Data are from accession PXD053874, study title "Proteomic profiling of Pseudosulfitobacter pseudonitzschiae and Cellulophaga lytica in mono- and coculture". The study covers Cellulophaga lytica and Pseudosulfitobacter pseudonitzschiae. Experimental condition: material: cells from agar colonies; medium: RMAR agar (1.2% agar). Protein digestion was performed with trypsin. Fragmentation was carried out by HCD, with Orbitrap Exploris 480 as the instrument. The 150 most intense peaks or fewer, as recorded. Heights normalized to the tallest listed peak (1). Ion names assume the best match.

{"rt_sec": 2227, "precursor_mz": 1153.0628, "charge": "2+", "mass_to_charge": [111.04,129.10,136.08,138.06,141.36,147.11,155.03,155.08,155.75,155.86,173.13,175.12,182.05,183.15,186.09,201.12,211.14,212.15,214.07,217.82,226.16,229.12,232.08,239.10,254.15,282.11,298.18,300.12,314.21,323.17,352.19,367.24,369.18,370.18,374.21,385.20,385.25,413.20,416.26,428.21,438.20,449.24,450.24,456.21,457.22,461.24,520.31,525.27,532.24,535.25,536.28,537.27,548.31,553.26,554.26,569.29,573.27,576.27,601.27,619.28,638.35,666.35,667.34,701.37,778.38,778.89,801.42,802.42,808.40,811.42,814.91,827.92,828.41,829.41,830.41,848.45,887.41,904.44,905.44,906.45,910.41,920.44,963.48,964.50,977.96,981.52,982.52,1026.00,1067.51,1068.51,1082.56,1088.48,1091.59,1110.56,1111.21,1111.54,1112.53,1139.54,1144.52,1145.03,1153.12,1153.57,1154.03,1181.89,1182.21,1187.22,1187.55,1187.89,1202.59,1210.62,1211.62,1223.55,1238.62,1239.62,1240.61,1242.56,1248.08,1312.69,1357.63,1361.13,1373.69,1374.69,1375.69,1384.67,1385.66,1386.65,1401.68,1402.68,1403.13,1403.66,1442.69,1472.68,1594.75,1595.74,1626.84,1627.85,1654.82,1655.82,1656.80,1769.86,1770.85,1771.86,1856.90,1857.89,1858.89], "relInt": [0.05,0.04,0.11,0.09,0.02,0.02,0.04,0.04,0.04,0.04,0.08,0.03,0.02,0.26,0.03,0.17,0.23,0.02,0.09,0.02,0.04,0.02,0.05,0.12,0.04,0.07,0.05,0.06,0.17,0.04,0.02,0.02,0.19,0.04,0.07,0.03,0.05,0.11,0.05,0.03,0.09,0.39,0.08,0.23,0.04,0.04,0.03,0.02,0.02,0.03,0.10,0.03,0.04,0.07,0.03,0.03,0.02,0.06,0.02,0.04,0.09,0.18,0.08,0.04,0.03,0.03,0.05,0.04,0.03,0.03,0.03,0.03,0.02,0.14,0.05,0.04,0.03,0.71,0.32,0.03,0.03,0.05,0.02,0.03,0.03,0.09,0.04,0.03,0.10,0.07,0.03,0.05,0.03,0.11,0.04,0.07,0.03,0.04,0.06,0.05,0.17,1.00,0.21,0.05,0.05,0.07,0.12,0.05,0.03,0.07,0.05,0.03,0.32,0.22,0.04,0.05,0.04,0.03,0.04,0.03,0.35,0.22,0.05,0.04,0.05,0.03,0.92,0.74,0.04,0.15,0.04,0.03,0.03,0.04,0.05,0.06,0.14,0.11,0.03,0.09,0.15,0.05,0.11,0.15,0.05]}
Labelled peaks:
- 239.10: y2+
- 352.19: y3+
- 449.24: y4+
- 536.28: y5+
- 904.44: y9+
- 1067.51: y10+
- 1594.75: y14+
- 201.12: b2+
- 314.21: b3+
- 385.25: b4+
- 548.31: b5+
- 981.52: b8+
- 1110.56: b9+
- 1238.62: b10+
- 1401.68: b11+
- 778.38: b13++
- 1654.82: b14+
- 827.92: b14++
- 1769.86: b15+
- 1856.90: b16+
- 367.24: b4-H2O+
- 808.40: b7-NH3+
- 964.50: b8-NH3+
- 1384.67: b11-NH3+
- 920.44: b16-NH3++
- 173.13: a2+
- 1082.56: a9+
- 1210.62: a10+
- 1373.69: a11+
- 155.08: int. PG
- 183.15: int. PI-CO
- 211.14: int. PI
- 254.15: int. PGV
- 282.11: int. DSP-H2O
- 298.18: int. SPI
- 300.12: int. DSP
- 369.18: int. PGVD
- 374.21: int. PIY
- 456.21: int. PGVDS
- 461.24: int. SPIY
- 553.26: int. PGVDSP
- 136.08: imm(Y)
- 212.15: int. PI isotope
- 370.18: int. PGVD isotope
- 450.24: y4+ isotope
- 457.22: int. PGVDS isotope
- 905.44: y9+ isotope
- 906.45: y9+ 2nd isotope
- 982.52: b8+ isotope
- 1068.51: y10+ isotope
- 1211.62: a10+ isotope
- 1239.62: b10+ isotope
- 1374.69: a11+ isotope
- 1375.69: a11+ 2nd isotope
- 1385.66: b11-NH3+ isotope
- 1386.65: b11-NH3+ 2nd isotope
- 1402.68: b11+ isotope
- 1595.74: y14+ isotope
- 1655.82: b14+ isotope
- 1770.85: b15+ isotope
- 1771.86: b15+ 2nd isotope
- 1857.89: b16+ isotope
- 1858.89: b16+ 2nd isotope
Potential peptides:
#1 SLLAYYNREQYPGVDSPIYG (0.99)
Molecular formula: C106H153N25O33 | Calculated monoisotopic mass: 2304.1063 Da | Share of listed intensity explained: 63% | Cleavages seen: 15 of 19 | Protein: DUF2723 domain-containing protein (Celly_1849, F0RCH5) | Species: Cellulophaga lytica | Peptide ends: one end was not made by the enzyme | Order not shown by the fragments: S1-L2, N7-R8, P12-G13, Y19-G20